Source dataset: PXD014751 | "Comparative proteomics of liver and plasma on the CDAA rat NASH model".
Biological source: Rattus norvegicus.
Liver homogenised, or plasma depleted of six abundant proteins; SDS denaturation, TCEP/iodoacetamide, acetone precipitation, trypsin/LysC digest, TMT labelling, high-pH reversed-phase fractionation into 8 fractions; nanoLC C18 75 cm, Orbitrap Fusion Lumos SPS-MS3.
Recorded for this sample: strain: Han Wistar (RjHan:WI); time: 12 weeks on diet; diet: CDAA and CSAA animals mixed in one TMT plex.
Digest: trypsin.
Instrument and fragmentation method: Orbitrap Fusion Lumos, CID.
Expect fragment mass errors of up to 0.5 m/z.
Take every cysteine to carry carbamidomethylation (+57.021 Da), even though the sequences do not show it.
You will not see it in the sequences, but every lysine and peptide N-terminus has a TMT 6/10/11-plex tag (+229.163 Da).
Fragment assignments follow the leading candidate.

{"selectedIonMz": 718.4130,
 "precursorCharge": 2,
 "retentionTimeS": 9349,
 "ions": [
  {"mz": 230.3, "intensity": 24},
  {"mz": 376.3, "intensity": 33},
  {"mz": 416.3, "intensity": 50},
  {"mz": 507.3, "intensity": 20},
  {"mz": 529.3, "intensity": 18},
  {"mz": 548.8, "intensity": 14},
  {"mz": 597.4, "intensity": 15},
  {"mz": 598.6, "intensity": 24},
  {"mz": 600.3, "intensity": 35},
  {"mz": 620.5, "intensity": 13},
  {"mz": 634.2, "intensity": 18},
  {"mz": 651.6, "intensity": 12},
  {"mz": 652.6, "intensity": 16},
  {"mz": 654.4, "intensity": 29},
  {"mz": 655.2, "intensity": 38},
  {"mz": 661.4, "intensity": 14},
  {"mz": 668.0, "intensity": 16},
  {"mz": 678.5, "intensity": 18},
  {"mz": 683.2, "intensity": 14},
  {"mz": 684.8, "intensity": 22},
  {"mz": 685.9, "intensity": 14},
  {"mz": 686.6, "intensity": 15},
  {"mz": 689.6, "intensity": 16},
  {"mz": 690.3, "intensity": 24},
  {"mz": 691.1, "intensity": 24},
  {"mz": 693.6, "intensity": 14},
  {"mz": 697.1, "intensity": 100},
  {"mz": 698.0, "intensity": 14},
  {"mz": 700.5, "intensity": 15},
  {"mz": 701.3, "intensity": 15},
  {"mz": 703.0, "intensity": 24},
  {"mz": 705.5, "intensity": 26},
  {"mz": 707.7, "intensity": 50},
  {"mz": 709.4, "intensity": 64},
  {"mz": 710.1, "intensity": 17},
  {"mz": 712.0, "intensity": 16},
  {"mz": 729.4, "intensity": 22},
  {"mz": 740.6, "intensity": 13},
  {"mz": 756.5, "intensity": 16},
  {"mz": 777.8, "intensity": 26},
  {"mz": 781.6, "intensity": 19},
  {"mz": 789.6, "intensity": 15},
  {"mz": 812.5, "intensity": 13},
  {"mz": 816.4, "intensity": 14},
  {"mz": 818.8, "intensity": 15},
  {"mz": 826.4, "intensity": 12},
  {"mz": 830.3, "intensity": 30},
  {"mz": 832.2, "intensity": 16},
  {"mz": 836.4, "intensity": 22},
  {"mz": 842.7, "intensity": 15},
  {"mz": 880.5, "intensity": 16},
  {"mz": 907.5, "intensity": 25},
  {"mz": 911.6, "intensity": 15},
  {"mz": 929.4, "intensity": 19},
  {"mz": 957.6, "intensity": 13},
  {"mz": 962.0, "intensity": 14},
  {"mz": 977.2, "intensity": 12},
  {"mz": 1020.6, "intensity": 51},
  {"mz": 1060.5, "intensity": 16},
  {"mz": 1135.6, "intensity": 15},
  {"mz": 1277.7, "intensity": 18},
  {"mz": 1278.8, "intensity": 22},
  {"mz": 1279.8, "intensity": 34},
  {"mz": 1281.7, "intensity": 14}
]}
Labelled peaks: 376.3 y1 +K | 507.3 y2 +M | 620.5 y3 +I | 707.7 y4 +S | 836.4 y5 +E | 907.5 y6 +A | 1020.6 y7 +L | 1135.6 y8 +D | 416.3 b2 +AD | 529.3 b3 +L | 600.3 b4 +A | 729.4 b5 +E | 816.4 b6 +S | 929.4 b7 +I | 1060.5 b8 +M | 911.6 b7-H2O | 709.4 prec-H2O^2
Interpretation: ADLAESIMK
Reliability: near certain
Modified residues: only the fixed ones
Chemical formula: C57[13C]8H112N12[15N]2O19S
Precursor error: -3.0 ppm
Intensity explained: 34%
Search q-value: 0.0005